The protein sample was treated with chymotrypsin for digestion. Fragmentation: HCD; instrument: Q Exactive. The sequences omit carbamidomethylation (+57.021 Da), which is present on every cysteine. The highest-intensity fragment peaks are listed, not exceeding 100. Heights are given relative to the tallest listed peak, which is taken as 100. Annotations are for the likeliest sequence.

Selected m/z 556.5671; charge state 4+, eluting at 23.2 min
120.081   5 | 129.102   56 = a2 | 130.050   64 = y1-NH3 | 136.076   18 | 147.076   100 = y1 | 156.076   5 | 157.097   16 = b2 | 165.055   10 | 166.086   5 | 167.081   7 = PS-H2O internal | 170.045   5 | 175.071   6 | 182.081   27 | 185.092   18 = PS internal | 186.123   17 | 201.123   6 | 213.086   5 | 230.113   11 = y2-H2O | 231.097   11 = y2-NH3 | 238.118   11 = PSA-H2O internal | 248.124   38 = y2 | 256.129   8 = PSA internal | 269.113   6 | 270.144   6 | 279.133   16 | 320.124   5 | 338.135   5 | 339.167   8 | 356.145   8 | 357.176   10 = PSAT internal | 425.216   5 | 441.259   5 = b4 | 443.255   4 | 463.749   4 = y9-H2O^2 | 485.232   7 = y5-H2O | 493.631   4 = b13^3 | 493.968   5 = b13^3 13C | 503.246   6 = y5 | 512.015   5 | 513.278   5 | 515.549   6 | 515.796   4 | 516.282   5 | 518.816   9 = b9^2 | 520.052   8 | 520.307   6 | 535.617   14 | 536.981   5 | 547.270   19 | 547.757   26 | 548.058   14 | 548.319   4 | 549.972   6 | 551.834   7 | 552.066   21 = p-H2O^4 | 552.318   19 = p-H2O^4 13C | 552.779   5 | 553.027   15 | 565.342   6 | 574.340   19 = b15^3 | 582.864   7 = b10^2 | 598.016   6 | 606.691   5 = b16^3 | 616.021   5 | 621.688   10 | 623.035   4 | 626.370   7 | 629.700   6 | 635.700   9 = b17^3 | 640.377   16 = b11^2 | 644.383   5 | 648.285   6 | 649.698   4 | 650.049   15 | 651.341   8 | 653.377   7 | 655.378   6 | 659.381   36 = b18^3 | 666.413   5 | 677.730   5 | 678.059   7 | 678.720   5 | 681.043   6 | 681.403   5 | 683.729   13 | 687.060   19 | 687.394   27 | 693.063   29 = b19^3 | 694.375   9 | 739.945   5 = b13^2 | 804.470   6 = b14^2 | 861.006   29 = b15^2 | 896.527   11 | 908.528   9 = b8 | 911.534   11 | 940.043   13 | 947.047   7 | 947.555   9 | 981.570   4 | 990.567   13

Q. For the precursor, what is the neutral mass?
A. Using (m/z − 1.00728) × 4, the mass is 2222.239 Da.

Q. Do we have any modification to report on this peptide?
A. No.

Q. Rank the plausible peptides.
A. {"GVQRPKLEKKDAKEIPSATQ": "99%"}

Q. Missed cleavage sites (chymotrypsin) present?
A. n = 1; after L7.

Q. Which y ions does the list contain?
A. y1, y2 and y5.

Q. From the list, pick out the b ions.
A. b2, b4, b8, b9, b10, b11, b13, b14, b15, b16, b17, b18 and b19.

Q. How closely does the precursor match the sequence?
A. The m/z calculates to 556.5668, so the error is +0.5 ppm.